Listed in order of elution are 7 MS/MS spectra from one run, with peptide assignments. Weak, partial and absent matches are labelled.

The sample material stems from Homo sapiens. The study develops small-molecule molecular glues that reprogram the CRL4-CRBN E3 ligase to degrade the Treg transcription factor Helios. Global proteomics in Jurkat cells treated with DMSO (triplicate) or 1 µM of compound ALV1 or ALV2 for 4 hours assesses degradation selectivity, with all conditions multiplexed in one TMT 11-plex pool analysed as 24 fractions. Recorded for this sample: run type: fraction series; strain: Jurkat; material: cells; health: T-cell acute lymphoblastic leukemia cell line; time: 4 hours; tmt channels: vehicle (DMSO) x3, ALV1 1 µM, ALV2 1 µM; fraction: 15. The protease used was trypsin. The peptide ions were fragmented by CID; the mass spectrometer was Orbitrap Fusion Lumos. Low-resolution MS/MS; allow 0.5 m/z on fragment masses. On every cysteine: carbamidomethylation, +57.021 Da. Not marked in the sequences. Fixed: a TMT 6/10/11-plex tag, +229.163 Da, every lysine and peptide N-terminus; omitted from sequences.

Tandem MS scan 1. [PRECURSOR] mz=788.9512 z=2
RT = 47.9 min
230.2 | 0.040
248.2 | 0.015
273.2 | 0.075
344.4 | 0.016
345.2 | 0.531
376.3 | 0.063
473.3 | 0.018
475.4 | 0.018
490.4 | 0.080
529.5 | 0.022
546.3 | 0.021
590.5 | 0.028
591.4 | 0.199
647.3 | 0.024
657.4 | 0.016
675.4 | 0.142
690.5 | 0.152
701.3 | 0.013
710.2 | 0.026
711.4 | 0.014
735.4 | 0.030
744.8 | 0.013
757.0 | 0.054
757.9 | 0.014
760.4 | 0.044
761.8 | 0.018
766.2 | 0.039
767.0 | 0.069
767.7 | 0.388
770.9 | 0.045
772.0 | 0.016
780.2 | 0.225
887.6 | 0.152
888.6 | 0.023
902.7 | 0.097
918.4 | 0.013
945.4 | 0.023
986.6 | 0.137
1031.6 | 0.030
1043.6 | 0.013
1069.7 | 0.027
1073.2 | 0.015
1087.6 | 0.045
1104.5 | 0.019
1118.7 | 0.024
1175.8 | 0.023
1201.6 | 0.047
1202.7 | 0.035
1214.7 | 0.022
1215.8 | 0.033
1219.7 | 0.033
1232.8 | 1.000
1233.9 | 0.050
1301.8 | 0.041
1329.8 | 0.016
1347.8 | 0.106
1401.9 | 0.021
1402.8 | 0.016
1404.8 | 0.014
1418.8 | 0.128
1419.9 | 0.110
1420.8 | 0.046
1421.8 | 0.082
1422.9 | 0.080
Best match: N(+0.98)GGSEIVVTNK (98%)
Elemental formula: C62[13C]8H119N15[15N]2O23 | Calculated monoisotopic mass: 1575.8874 Da | Mass error: +0.3 ppm | Intensity explained: 65% | Protein: E3 ubiquitin-protein ligase NEDD4 (NEDD4, P46934) | Residues: 1136-1146 | Residues the ladder does not order: I6-V7
Identified fragments:
| m/z | ion |
|---|---|
| 376.3 | y1 |
| 490.4 | y2 |
| 591.4 | y3 |
| 690.5 | y4 |
| 902.7 | y6 |
| 1031.6 | y7 |
| 1118.7 | y8 |
| 1175.8 | y9 |
| 1232.8 | y10 |
| 345.2 | b1 |
| 546.3 | b4 |
| 675.4 | b5 |
| 887.6 | b7 |
| 986.6 | b8 |
| 1087.6 | b9 |
| 1201.6 | b10 |
| 1214.7 | y10-H2O |
| 1215.8 | y10-NH3 |
| 657.4 | b5-H2O |
| 1069.7 | b9-H2O |
| 647.3 | a5 |
| 760.4 | a6 |
| 780.2 | precursor-H2O²⁺ |
| 888.6 | b7 M+1 |
| 1202.7 | b10 M+1 |
| 1233.9 | y10 M+1 |

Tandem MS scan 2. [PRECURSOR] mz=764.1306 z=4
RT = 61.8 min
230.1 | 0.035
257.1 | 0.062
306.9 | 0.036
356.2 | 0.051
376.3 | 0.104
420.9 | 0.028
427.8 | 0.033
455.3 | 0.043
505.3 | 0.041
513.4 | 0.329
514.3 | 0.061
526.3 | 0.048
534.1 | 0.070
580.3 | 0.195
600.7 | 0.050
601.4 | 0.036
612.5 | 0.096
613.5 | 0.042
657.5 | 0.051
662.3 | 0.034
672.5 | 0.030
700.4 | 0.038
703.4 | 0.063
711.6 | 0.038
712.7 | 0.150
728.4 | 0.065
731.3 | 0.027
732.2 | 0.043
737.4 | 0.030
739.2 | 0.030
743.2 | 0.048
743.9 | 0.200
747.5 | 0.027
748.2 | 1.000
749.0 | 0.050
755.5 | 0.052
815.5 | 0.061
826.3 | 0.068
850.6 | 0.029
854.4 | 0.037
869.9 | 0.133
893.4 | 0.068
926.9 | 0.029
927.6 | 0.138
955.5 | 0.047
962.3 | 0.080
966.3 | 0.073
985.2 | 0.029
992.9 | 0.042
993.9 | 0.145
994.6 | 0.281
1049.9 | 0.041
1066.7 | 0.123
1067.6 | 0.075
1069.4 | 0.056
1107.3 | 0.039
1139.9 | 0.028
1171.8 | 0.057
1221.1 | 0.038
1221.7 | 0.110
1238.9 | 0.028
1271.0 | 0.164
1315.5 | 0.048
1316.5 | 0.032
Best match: CDM(+15.99)DSTNMDSNLKPEEVVHK with an M+1 precursor (90%); alternatively CDM(+15.99)DSTNMDSN(+0.98)LKPEEVVHK (5%)
The extra dalton could be deamidation or an isotope peak.
Elemental formula: C118[13C]12H213N30[15N]3O44S3 | Calculated monoisotopic mass: 3051.4920 Da | Intensity explained: 39% | Protein: Biorientation of chromosomes in cell division protein 1-like 1 (BOD1L1, Q8NFC6) | Residues: 876-895 | Residues the ladder does not order: C1-D2, M3-S5, M8-D9, S10-L12, P14-E16
Identified fragments (best match):
| m/z | ion |
|---|---|
| 376.3 | y1 |
| 513.4 | y2 |
| 612.5 | y3 |
| 711.6 | y4 |
| 1066.7 | y7 |
| 712.7 | y8²⁺ |
| 869.9 | y11²⁺ |
| 580.3 | y11³⁺ |
| 992.9 | y13²⁺ |
| 505.3 | b2 |
| 854.4 | b5 |
| 955.5 | b6 |
| 1069.4 | b7 |
| 1315.5 | b9 |
| 815.5 | b12²⁺ |
| 993.9 | b13²⁺ |
| 1171.8 | b16²⁺ |
| 1221.1 | b17²⁺ |
| 1271.0 | b18²⁺ |
| 514.3 | y2 M+1 |
| 613.5 | y3 M+1 |
| 1067.6 | y7 M+1 |
| 1316.5 | b9 M+1 |

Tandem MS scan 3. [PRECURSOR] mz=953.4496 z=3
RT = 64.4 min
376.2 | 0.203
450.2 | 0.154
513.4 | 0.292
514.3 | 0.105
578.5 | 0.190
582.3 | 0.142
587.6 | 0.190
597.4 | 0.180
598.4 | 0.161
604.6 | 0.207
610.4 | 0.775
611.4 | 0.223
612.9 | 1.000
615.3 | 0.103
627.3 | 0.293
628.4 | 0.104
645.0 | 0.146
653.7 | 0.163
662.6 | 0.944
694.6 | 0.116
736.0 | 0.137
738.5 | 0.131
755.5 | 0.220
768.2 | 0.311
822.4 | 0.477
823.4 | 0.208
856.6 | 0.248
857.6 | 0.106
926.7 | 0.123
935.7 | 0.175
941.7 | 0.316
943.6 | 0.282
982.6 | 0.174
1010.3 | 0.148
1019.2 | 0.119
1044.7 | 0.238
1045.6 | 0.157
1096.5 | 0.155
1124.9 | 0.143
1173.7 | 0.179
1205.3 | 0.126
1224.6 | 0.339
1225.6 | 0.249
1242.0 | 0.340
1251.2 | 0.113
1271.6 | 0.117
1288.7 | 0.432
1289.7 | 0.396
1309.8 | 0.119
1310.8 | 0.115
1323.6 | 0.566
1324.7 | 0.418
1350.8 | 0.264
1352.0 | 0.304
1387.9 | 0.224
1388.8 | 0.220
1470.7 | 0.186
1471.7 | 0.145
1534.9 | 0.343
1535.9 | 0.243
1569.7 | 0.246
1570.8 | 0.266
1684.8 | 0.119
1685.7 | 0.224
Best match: GYCPDCNQVFVDETSTQNHK with an M+1 precursor (98%)
Elemental formula: C115[13C]8H187N31[15N]2O41S2 | Calculated monoisotopic mass: 2856.3213 Da | Intensity explained: 78% | Protein: E3 SUMO-protein ligase ZNF451 (ZNF451, Q9Y4E5) | Residues: 362-381 | Residues the ladder does not order: G1-C3, P4-D5
Identified fragments:
| m/z | ion |
|---|---|
| 376.2 | y1 |
| 513.4 | y2 |
| 627.3 | y3 |
| 755.5 | y4 |
| 856.6 | y5 |
| 943.6 | y6 |
| 1044.7 | y7 |
| 1173.7 | y8 |
| 587.6 | y8²⁺ |
| 1288.7 | y9 |
| 645.0 | y9²⁺ |
| 1387.9 | y10 |
| 694.6 | y10²⁺ |
| 1534.9 | y11 |
| 768.2 | y11²⁺ |
| 1124.9 | y17²⁺ |
| 610.4 | b3 |
| 822.4 | b5 |
| 982.6 | b6 |
| 1096.5 | b7 |
| 1224.6 | b8 |
| 612.9 | b8²⁺ |
| 1323.6 | b9 |
| 662.6 | b9²⁺ |
| 1470.7 | b10 |
| 736.0 | b10²⁺ |
| 1569.7 | b11 |
| 1684.8 | b12 |
| 738.5 | y4-NH3 |
| 926.7 | y6-NH3 |
| 1271.6 | y9-NH3 |
| 582.3 | a3 |
| 514.3 | y2 M+1 |
| 611.4 | b3 M+1 |
| 628.4 | y3 M+1 |
| 823.4 | b5 M+1 |
| 857.6 | y5 M+1 |
| 1045.6 | y7 M+1 |
| 1225.6 | b8 M+1 |
| 1289.7 | y9 M+1 |
| 1324.7 | b9 M+1 |
| 1388.8 | y10 M+1 |
| 1471.7 | b10 M+1 |
| 1535.9 | y11 M+1 |
| 1570.8 | b11 M+1 |

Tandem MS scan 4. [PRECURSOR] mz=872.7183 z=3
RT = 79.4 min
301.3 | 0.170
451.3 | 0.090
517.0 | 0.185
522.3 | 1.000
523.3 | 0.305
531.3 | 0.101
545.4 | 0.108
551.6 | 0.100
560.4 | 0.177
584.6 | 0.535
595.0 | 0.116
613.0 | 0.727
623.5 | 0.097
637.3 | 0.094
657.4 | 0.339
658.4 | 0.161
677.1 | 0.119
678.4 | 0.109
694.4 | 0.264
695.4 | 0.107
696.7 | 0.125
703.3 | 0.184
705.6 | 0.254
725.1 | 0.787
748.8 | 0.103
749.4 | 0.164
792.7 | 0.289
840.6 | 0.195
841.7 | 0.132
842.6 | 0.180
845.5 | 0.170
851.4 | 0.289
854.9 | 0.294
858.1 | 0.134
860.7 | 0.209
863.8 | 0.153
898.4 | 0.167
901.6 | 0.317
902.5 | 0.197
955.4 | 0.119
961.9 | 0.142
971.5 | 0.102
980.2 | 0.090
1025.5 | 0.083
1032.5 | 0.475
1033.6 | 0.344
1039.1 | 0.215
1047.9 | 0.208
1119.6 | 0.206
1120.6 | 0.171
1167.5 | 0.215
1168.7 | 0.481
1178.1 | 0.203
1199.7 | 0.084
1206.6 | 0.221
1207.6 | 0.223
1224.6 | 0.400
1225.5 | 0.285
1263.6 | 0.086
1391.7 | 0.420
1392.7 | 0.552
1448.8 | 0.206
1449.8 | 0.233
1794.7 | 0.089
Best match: APGSDPFMSSGQGPN(+0.98)GGM(+15.99)GDPYSR with an M+1 precursor (90%)
Elemental formula: C106[13C]4H164N29[15N]O40S2 | Calculated monoisotopic mass: 2614.1267 Da | Intensity explained: 71% | Protein: AT-rich interactive domain-containing protein 1A (ARID1A, O14497) | Residues: 1239-1262 | Residues the ladder does not order: P2-D5, P6-F7, P14-N15, G17-M18, P21-R24
Identified fragments:
| m/z | ion |
|---|---|
| 522.3 | y4 |
| 637.3 | y5 |
| 694.4 | y6 |
| 898.4 | y8 |
| 955.4 | y9 |
| 1167.5 | y11 |
| 584.6 | y11²⁺ |
| 1224.6 | y12 |
| 613.0 | y12²⁺ |
| 677.1 | y13²⁺ |
| 705.6 | y14²⁺ |
| 748.8 | y15²⁺ |
| 792.7 | y16²⁺ |
| 858.1 | y17²⁺ |
| 980.2 | y19²⁺ |
| 301.3 | b1 |
| 657.4 | b5 |
| 901.6 | b7 |
| 451.3 | b7²⁺ |
| 1032.5 | b8 |
| 517.0 | b8²⁺ |
| 1119.6 | b9 |
| 560.4 | b9²⁺ |
| 1206.6 | b10 |
| 1263.6 | b11 |
| 1391.7 | b12 |
| 1448.8 | b13 |
| 725.1 | b13²⁺ |
| 1047.9 | b20²⁺ |
| 1168.7 | b22-H2O²⁺ |
| 523.3 | y4 M+1 |
| 658.4 | b5 M+1 |
| 695.4 | y6 M+1 |
| 902.5 | b7 M+1 |
| 1033.6 | b8 M+1 |
| 1120.6 | b9 M+1 |
| 1225.5 | y12 M+1 |
| 1449.8 | b13 M+1 |

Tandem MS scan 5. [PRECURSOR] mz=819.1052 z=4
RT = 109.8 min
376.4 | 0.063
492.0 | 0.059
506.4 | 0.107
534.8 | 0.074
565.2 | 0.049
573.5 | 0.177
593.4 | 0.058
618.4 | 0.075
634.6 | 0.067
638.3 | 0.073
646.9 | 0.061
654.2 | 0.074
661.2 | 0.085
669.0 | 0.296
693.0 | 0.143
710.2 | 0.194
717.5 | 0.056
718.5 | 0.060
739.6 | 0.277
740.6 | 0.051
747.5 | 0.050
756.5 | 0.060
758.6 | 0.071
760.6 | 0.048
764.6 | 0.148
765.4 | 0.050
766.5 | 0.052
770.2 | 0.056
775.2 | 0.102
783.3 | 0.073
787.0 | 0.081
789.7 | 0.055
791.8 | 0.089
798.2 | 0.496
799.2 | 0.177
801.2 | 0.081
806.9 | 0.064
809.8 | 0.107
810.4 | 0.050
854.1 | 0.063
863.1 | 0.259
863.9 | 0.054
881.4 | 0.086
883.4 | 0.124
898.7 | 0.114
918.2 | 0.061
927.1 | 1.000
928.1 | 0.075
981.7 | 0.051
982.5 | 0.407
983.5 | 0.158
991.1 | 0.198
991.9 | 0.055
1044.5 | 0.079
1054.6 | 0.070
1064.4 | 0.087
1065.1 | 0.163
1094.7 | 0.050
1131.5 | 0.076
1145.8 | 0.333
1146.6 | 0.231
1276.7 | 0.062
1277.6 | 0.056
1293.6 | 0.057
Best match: ECNSYVYFQGAECEECCLACHK with an M+1 precursor (95%)
Elemental formula: C131[13C]8H208N34[15N]2O45S5 | Calculated monoisotopic mass: 3271.3907 Da | Intensity explained: 47% | Protein: Rho GTPase-activating protein 45 (ARHGAP45, Q92619) | Residues: 716-737 | Residues the ladder does not order: E1-Y5, E12-C13, E14-H21
Identified fragments:
| m/z | ion |
|---|---|
| 376.4 | y1 |
| 718.5 | y9²⁺ |
| 863.1 | y11²⁺ |
| 898.7 | y12²⁺ |
| 927.1 | y13²⁺ |
| 991.1 | y14²⁺ |
| 661.2 | y14³⁺ |
| 1064.4 | y15²⁺ |
| 710.2 | y15³⁺ |
| 764.6 | y16³⁺ |
| 883.4 | b5 |
| 982.5 | b6 |
| 573.5 | b7²⁺ |
| 739.6 | b10²⁺ |
| 775.2 | b11²⁺ |
| 1145.8 | b7 or y16²⁺ |
| 983.5 | b6 M+1 |

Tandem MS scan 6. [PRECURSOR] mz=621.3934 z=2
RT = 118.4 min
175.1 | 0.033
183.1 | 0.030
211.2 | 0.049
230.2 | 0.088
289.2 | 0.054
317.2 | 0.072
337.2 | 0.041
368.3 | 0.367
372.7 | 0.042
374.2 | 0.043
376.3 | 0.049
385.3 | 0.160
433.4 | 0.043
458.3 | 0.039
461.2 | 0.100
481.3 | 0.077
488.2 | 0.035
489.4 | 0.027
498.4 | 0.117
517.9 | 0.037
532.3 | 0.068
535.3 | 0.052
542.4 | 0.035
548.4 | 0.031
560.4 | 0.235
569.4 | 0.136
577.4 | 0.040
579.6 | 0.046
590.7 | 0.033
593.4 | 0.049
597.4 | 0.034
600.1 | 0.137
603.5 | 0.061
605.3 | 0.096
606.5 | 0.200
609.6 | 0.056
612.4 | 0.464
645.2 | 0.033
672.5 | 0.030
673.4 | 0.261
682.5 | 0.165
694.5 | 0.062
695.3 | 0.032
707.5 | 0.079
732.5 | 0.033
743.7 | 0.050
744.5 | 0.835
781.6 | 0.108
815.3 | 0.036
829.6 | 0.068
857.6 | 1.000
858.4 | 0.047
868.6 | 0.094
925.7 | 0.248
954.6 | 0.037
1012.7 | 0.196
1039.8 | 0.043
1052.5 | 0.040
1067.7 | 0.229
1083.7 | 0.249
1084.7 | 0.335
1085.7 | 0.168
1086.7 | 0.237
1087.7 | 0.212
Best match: SGSVLALPLR (99%)
Elemental formula: C53[13C]4H101N14[15N]O15 | Calculated monoisotopic mass: 1240.7706 Da | Mass error: +1.3 ppm | Intensity explained: 62% | Protein: Ribosomal oxygenase 1 (RIOX1, Q9H6W3) | Residues: 26-35 | Residues the ladder does not order: none
Identified fragments:
| m/z | ion |
|---|---|
| 175.1 | y1 |
| 385.3 | y3 |
| 498.4 | y4 |
| 569.4 | y5 |
| 682.5 | y6 |
| 781.6 | y7 |
| 868.6 | y8 |
| 925.7 | y9 |
| 317.2 | b1 |
| 374.2 | b2 |
| 461.2 | b3 |
| 560.4 | b4 |
| 673.4 | b5 |
| 744.5 | b6 |
| 857.6 | b7 |
| 954.6 | b8 |
| 1067.7 | b9 |
| 368.3 | y3-NH3 |
| 481.3 | y4-NH3 |
| 542.4 | b4-H2O |
| 289.2 | a1 |
| 433.4 | a3 |
| 532.3 | a4 |
| 829.6 | a7 |
| 612.4 | precursor-H2O²⁺ |
| 858.4 | b7 M+1 |

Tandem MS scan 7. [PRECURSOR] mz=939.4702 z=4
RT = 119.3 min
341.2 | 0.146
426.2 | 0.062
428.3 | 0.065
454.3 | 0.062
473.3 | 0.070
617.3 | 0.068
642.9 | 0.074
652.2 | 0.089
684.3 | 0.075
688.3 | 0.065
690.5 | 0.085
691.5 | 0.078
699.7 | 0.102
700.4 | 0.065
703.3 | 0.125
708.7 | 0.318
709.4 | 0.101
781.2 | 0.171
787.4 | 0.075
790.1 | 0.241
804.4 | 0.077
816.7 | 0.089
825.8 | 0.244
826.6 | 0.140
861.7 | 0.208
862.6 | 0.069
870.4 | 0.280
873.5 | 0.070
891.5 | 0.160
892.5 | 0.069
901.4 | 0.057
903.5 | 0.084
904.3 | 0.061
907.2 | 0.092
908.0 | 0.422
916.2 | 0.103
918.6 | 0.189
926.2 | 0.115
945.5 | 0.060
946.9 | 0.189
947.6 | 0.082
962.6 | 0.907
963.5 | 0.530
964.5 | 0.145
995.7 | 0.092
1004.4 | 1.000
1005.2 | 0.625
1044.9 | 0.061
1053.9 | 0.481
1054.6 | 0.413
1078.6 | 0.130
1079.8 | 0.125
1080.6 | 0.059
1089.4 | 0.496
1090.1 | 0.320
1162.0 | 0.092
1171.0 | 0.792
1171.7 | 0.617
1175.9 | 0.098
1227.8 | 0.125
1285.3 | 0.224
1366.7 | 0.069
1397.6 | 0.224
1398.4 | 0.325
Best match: unassigned